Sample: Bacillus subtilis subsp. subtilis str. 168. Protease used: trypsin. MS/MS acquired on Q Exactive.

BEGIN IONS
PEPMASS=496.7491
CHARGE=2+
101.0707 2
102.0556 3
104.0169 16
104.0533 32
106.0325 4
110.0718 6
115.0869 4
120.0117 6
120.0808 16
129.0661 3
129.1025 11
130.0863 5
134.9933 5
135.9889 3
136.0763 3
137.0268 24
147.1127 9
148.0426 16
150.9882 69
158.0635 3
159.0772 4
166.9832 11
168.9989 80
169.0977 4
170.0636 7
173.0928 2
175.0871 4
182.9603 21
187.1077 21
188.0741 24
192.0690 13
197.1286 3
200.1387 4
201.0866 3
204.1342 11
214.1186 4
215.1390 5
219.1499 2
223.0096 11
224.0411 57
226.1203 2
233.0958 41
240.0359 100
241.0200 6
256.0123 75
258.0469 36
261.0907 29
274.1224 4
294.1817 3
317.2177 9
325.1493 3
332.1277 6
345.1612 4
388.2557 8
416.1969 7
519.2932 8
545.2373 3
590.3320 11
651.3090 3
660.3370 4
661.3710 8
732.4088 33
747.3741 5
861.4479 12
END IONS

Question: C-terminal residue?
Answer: It is lysine (K).

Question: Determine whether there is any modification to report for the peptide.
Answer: No, nothing to report.

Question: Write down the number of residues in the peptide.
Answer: It has 10 residues.

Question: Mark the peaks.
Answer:
| m/z | ion |
|---|---|
| 147.1127 | y1 +K |
| 204.1342 | y2 +G |
| 317.2177 | y3 +L |
| 388.2557 | y4 +A |
| 519.2932 | y5 +M |
| 590.3320 | y6 +A |
| 661.3710 | y7 +A |
| 732.4088 | y8 +A |
| 861.4479 | y9 +E |
| 261.0907 | b2 +ME |
| 332.1277 | b3 +A |
| 129.1025 | y1-H2O |
| 130.0863 | y1-NH3 |
| 187.1077 | y2-NH3 |
| 233.0958 | a2 |
| 214.1186 | internal-AAA |
| 274.1224 | internal-AAM |
| 345.1612 | internal-AAAM |
| 102.0556 | immonium E |
| 104.0533 | immonium M |

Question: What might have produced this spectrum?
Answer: MEAAAMALGK
Reliability: near certain

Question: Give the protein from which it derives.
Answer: Asparagine--tRNA ligase (asnS, P39772), residues 188 to 197.

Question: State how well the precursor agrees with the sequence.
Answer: m/z calculated: 496.7488. Resulting error: +0.6 ppm.

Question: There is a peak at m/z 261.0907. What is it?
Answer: That peak, m/z 261.0907, is b2: the first 2 residues (ME), charge 1+.

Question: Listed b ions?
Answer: b2 and b3.